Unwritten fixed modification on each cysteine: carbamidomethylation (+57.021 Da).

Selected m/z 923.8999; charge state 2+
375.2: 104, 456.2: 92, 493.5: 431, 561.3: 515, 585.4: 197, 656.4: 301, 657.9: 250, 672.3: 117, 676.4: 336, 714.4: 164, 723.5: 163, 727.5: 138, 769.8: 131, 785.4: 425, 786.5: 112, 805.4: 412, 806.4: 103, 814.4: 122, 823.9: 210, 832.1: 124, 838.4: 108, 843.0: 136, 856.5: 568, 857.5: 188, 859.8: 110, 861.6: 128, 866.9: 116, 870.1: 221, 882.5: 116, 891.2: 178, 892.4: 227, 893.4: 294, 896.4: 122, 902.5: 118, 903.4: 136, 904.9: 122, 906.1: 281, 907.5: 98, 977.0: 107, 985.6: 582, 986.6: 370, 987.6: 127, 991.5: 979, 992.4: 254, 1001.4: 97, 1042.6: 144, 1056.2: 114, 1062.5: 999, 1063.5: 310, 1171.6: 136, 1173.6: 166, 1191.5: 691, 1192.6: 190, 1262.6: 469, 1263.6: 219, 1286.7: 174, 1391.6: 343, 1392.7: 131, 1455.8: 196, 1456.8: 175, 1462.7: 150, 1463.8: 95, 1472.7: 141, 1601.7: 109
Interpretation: LAAEAEAEAADEDGEEAR (0.99)
Modified residues: none; Monoisotopic mass: 1845.7864 Da; Error: -0.6 ppm; Matched intensity: 62%; Protein match: Uncharacterized protein (CHLRE_12g510550v5, A0A2K3D2L5); Protein positions: 876-893; Taxon: Chlamydomonas reinhardtii; Order not shown by the fragments: L1-A2, A3-E4, A10-D11, G14-E15, A17-R18
Fragment matches:
y3 375.2
y5 561.3
y6 676.4
y7 805.4
y9 991.5
y10 1062.5
y11 1191.5
y12 1262.6
y13 1391.6
y14 1462.7
y16++ 832.1
b5 456.2
b6 585.4
b7 656.4
b8 785.4
b9 856.5
b11 1042.6
b12 1171.6
b13 1286.7
b15 1472.7
b16 1601.7
y8-H2O 902.5
y8-NH3 903.4
b9-H2O 838.4
b8 iso1 786.5
y7 iso1 806.4
b9 iso1 857.5
y9 iso1 992.4
y10 iso1 1063.5
y11 iso1 1192.6
y12 iso1 1263.6
y13 iso1 1392.7
y14 iso1 1463.8

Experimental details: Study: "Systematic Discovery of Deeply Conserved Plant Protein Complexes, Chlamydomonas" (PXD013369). The sample is from Chlamydomonas reinhardtii. Recorded for this sample: run type: fraction series; strain: UTEX 2337 (cell wall-less); material: whole cells; extract: nuclear extract (CelLytic PN kit); method: size exclusion fractionation (BioSep-SEC-s4000), Orbitrap Fusion; fraction: 27. Protein digestion was performed with trypsin. Fragment tolerance: 0.5 m/z.